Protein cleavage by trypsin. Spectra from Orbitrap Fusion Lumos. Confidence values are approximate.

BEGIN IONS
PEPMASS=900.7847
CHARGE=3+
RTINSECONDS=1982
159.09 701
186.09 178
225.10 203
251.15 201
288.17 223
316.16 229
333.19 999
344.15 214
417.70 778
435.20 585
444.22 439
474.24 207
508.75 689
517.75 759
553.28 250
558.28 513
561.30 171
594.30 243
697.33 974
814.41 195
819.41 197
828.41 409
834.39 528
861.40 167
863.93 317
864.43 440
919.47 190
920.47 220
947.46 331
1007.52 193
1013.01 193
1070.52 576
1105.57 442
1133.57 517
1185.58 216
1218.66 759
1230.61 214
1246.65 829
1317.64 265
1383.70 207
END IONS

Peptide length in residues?
It contains 23 residues.

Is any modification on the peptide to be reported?
No, none.

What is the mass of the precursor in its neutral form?
It is 2699.332 Da, since (m/z − 1.00728) × 3 gives that value.

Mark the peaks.
333.19 y2 +WK | 561.30 y4 +VE | 861.40 y7 +NAD | 1230.61 y11 | 1317.64 y12 +S | 435.20 b3 +RYD | 697.33 b5 +VY | 834.39 b6 +H | 417.70 b6++ | 947.46 b7 +I | 474.24 b7++ | 517.75 b8++ +S | 1133.57 b9 +V | 1246.65 b10 +L | 1383.70 b11 +H | 828.41 b14++ +SGQ | 863.93 b15++ +A | 920.47 b16++ +I | 1013.01 b18++ +NA | 1070.52 b19++ +D | 316.16 y2-NH3 | 444.22 y3-H2O | 508.75 b8-H2O++ | 558.28 b9-H2O++ | 819.41 b14-H2O++ | 919.47 a7 | 1105.57 a9 | 1218.66 a10 | 186.09 internal-GQ | 225.10 internal-HS | 251.15 internal-HI | 344.15 internal-SGQA | 159.09 Imm-W | 864.43 b15++ isotope

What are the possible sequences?
RYDVYHISVLHSGQAINADVEWK
Confidence: high, 99%
Competing matches: none

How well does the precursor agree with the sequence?
The calculated m/z equals 900.7891; accordingly, the error equals -4.9 ppm.

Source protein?
Uncharacterized protein (Fjoh_0752, A5FLY0), residues 215 to 237.

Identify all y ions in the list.
y2, y4, y7, y11 and y12.

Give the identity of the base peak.
The peak at m/z 333.19 is the ion y2, which here means the last 2 residues (WK), charge 1+.